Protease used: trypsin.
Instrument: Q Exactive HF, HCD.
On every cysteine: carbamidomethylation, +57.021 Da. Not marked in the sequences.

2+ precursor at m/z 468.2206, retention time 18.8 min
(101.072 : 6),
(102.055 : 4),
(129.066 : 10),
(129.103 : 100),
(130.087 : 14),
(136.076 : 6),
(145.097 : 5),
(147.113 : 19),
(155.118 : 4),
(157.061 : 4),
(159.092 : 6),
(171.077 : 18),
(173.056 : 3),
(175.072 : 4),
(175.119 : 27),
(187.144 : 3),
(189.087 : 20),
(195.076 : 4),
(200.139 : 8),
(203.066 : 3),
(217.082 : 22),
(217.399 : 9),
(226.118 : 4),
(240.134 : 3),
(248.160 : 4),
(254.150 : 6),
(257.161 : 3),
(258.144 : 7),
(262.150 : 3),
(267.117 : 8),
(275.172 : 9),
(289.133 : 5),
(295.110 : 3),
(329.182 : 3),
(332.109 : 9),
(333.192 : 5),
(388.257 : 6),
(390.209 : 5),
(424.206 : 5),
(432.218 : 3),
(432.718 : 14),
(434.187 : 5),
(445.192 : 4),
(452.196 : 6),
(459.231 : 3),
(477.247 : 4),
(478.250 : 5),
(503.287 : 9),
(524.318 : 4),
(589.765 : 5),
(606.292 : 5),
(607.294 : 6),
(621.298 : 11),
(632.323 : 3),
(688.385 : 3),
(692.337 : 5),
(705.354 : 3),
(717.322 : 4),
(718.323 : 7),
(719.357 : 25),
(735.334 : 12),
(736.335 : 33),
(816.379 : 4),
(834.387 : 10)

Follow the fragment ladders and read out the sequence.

Since the precursor at m/z 468.2206 has charge 2+, its neutral mass is 934.427 Da.

y ions read from the C-terminal end; the starting point is water plus a proton (19.018):
y1 147.113: +128.095 = K
y2 275.172: +128.059 = Q
y3 388.257: +113.085 = L/I
y4 503.287: +115.030 = D
y5 632.323: +129.036 = E
y6 719.357: +87.034 = S
y7 834.387: +115.030 = D
The whole peptide (MH+) lies 101.05 above the last y ion, matching T

The assignment is TDSEDLQK, and calculation gives its mass as 934.424 Da. Telling L from I takes more than these masses.

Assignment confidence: 99%
Annotated peaks: 147.113 [y1] | 275.172 [y2] | 388.257 [y3] | 503.287 [y4] | 632.323 [y5] | 719.357 [y6] | 834.387 [y7] | 217.082 [b2] | 129.103 [y1-H2O] | 130.087 [y1-NH3] | 257.161 [y2-H2O] | 258.144 [y2-NH3] | 816.379 [y7-H2O] | 189.087 [a2] | 332.109 [internal-DSE] | 445.192 [internal-SEDL] | 101.072 [imm Q] | 102.055 [imm E]